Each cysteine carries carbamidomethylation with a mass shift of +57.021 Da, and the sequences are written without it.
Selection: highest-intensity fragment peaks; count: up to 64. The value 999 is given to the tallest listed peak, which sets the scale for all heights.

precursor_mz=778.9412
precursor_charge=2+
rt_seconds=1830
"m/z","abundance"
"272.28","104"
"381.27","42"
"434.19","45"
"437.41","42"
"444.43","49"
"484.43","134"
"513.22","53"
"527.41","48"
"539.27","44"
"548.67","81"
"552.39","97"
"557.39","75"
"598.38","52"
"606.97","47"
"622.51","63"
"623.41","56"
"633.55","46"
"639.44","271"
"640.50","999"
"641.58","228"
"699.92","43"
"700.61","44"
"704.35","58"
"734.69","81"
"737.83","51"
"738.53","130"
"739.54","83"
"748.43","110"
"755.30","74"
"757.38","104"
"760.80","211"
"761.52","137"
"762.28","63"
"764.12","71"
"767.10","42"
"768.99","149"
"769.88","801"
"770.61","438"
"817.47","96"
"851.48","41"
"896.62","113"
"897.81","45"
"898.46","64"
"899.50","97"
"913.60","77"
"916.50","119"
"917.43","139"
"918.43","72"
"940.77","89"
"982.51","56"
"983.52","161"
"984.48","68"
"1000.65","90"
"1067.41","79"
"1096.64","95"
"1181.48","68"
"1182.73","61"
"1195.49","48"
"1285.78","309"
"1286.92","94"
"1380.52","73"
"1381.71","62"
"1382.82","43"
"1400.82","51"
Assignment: ASSVVISGTDIVRPR
P(correct): 99%
Modified residues: none; Calculated monoisotopic mass: 1555.8682 Da; Error: -0.2 ppm; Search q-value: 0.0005; Measured neutral mass: 1555.868 Da
Peak identities: 272.28 (y2) | 444.43 (b5) | 527.41 (y4) | 539.27 (b6-H2O) | 557.39 (b6) | 606.97 (y11++) | 622.51 (y5-H2O) | 640.50 (y5) | 641.58 (y5 M+1) | 699.92 (y13++) | 734.69 (y14-H2O++) | 738.53 (y6-NH3) | 769.88 (prec-H2O++) | 896.62 (y8-NH3) | 897.81 (y8-NH3 M+1) | 899.50 (b10-H2O) | 913.60 (y8) | 917.43 (b10) | 918.43 (b10 M+1) | 982.51 (y9-H2O) | 983.52 (y9-NH3) | 984.48 (y9-NH3 M+1) | 1000.65 (y9) | 1096.64 (y10-NH3) | 1285.78 (b13) | 1286.92 (b13 M+1) | 1382.82 (b14)

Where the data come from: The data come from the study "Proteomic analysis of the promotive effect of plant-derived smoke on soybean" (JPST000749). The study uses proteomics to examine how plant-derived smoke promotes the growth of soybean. Digestion enzyme: trypsin. Acquired on LTQ Orbitrap. Fragment tolerance: 0.5 m/z.